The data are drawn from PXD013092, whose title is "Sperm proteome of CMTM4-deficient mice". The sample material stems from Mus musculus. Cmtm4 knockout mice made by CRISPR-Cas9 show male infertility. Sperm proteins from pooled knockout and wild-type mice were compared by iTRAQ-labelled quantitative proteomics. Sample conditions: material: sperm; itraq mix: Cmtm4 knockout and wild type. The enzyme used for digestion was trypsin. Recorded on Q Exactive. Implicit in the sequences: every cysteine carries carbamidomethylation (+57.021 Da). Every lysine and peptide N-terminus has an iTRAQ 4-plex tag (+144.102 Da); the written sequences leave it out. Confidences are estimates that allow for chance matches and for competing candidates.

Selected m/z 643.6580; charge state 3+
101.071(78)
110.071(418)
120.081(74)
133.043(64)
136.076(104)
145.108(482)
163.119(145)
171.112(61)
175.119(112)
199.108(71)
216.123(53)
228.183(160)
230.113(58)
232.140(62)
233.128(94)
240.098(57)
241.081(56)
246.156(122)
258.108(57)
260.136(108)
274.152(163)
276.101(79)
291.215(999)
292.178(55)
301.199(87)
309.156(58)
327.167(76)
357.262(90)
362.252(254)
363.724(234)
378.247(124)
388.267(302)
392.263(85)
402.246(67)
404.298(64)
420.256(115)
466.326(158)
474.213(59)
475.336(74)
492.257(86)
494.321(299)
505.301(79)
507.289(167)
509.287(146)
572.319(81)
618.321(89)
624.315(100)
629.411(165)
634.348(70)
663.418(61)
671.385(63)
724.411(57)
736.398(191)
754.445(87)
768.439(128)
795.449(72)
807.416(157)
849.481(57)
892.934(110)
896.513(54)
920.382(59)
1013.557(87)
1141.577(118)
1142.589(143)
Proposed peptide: MEQEEELKDMSK
ID confidence: 98%
Molecular formula: C72[13C]9H137N18[15N]3O28S2
Mass error: -3.9 ppm
Matched intensity: 27%
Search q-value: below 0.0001
Protein match: Cilia- and flagella-associated protein 45 (Cfap45, Q9D9U9)
Precursor neutral mass: 1927.952 Da
Residues the ladder does not order: M1-E4
Fragment ions: {"291.215": "y(1)+", "145.108": "whole tag", "509.287": "y(3)+", "378.247": "y(2)+", "624.315": "y(4)+", "492.257": "y(3)-NH3+", "505.301": "y(6)++", "101.071": "imm(Q)", "634.348": "y(8)++", "920.382": "b(6)+", "896.513": "y(5)+"}